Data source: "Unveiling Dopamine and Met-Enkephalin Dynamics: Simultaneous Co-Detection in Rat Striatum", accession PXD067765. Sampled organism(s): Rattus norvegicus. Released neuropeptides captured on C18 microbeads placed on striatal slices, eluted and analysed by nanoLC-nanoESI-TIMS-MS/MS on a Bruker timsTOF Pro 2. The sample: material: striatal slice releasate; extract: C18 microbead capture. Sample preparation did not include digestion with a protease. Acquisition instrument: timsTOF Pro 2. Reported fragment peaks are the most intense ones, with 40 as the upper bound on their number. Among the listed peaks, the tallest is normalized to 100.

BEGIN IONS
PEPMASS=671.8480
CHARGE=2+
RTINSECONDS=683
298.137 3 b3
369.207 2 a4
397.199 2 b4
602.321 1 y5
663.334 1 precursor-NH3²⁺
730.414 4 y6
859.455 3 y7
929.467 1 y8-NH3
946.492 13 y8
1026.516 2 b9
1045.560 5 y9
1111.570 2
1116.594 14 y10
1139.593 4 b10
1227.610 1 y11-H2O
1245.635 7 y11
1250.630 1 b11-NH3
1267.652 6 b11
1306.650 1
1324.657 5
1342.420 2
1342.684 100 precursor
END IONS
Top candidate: PEAVSEKREIQG (prob. 99%)
PTMs: none | Organism: Rattus norvegicus | Precursor neutral mass: 1341.681 Da